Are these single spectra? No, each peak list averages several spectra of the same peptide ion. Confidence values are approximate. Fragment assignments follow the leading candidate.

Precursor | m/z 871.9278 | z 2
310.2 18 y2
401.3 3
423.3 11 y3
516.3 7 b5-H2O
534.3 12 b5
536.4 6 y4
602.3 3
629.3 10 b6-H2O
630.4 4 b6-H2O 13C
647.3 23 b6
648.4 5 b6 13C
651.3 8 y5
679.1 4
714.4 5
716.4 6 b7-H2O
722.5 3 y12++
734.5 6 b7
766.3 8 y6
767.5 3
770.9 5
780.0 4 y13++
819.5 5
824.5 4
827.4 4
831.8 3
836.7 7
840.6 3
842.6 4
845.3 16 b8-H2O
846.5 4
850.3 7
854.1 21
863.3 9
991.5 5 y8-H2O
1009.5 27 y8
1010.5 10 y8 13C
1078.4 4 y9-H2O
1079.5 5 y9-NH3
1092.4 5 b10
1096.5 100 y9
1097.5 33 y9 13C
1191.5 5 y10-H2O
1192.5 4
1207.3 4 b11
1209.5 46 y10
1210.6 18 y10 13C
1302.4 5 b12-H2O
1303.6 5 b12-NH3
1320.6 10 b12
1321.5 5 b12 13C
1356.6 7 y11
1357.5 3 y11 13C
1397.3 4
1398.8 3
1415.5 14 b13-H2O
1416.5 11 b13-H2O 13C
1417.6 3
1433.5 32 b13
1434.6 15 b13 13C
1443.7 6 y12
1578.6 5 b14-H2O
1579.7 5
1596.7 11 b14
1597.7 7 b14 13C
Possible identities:
1) ALDSFLSENDDLIYK, probability 0.99
Chemical formula: C78H119N17O28 | Share of listed intensity explained: 83% | Backbone bonds with an ion: 12 of 14 | Protein match: Uncharacterized protein C14G10.02 (SPCC14G10.02, O74415) | Location: 861-875 | Protein's organism: Schizosaccharomyces pombe | Residues whose order the peaks leave open: A1-L2, E8-N9

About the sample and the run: Organism(s): Schizosaccharomyces pombe. The experiment used CID for fragmentation. Expect fragment mass errors of up to 0.5 m/z.